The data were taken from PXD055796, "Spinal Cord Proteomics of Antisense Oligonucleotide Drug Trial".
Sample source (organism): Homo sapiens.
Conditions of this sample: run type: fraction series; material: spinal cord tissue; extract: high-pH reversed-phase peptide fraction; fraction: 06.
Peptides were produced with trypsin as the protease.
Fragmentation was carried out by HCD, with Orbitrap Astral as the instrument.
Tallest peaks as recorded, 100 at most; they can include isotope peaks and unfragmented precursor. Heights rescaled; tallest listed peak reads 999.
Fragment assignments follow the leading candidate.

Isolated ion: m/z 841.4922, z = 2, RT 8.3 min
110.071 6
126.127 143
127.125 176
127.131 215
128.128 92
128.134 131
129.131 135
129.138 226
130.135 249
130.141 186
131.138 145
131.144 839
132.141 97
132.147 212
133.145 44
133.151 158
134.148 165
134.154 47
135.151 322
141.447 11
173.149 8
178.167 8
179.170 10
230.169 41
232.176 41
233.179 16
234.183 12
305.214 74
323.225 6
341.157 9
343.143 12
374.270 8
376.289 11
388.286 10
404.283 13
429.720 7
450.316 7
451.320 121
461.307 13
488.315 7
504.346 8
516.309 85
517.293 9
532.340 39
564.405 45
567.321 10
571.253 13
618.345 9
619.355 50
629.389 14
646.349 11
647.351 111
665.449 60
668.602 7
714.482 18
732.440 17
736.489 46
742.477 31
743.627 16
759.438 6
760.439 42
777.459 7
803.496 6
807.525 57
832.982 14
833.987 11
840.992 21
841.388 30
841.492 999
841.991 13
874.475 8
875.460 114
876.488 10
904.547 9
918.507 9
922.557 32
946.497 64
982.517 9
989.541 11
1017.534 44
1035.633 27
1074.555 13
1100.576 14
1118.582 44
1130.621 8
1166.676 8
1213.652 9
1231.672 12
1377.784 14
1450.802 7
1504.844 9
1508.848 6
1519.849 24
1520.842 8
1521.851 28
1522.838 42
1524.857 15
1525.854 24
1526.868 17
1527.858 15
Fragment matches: 841.492 parent 2+, 131.144 reporter, 135.151 reporter, 130.135 reporter, 129.138 reporter, 127.131 reporter, 132.147 reporter, 130.141 reporter, 127.125 reporter, 134.148 reporter, 133.151 reporter, 131.138 reporter, 126.127 reporter, 129.131 reporter, 128.134 reporter, 451.320 y1, 875.460 b5, 647.351 b3, 132.141 reporter, 128.128 reporter, 516.309 b2, 305.214 intact tag, 946.497 b6, 665.449 y3, 807.525 y5, 619.355 a3, 134.154 reporter, 736.489 y4, 564.405 y2, 1118.582 b8, 1017.534 b7, 133.145 reporter, 760.439 b4, 922.557 y6, 1035.633 y7, 732.440 a4, 832.982 parent-NH3 2+, 1100.576 b8-H2O, 841.991 parent 2+ iso1, 1231.672 b9, 989.541 a7, 904.547 y6-H2O, 1213.652 b9-H2O, 918.507 a6, 1166.676 y8, 374.270 a1, 488.315 a2
Leading candidate: (tmtpro)-PNMIDAATLK(tmtpro) (0.99)
Mods: a TMTpro tag on the N-terminus and a TMTpro tag on K10; Theoretical neutral mass: 1680.9730 Da; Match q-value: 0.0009; Measured neutral mass: 1680.970 Da; Stretches of unproven order: P1-N2